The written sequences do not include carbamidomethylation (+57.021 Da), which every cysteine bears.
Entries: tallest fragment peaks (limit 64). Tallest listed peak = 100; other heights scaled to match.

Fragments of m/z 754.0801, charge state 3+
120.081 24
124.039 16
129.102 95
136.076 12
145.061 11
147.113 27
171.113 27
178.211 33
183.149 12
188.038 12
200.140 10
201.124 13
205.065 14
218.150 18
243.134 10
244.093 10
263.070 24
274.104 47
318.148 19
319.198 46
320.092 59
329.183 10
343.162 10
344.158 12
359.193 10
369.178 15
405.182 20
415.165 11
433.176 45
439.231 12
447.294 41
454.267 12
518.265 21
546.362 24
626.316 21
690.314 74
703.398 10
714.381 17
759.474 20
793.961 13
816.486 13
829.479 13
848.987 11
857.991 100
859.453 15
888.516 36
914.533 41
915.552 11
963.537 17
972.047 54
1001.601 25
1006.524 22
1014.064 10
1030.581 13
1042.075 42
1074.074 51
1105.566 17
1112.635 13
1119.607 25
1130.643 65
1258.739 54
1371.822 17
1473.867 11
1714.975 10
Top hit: IGM(ox)DIGANTLKEIENVVKTAK - very strong, 99%
Precursor mass error: +1.8 ppm
Backbone bonds with an ion: 18 of 20
Stretches of unproven order: N8-T9, N15-V16
Assigned peaks: y_1-H2O = 129.102 | y_1 = 147.113 | b_2 = 171.113 | y_2-H2O = 200.140 | y_2-NH3 = 201.124 | int. GM(ox) = 205.065 | y_2 = 218.150 | int. EI = 243.134 | int. EN = 244.093 | int. M(ox)D = 263.070 | b_3 = 318.148 | y_3 = 319.198 | int. GM(ox)D = 320.092 | int. NTL = 329.183 | int. ENV = 343.162 | int. GANT = 344.158 | b_4-CH4SO = 369.178 | a_4 = 405.182 | b_4-H2O = 415.165 | b_4 = 433.176 | y_4 = 447.294 | y_5 = 546.362 | y_7 = 759.474 | y_14++ = 793.961 | y_15++ = 829.479 | y_16-H2O++ = 848.987 | y_16++ = 857.991 | y_8 = 888.516 | y_17++ = 914.533 | y_18-NH3++ = 963.537 | y_18++ = 972.047 | y_9 = 1001.601 | y_20-CH4SO++ = 1042.075 | y_20++ = 1074.074 | y_10-H2O = 1112.635 | y_10 = 1130.643 | y_11 = 1258.739 | y_12 = 1371.822 | y_16 = 1714.975

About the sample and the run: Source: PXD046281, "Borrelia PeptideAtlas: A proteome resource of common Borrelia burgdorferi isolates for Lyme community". Species sampled: Borreliella burgdorferi. Recorded for this sample: run type: fraction series; strain: B31-5A4; extract: total proteome, high pH reversed-phase fractionation; fraction: fraction 13.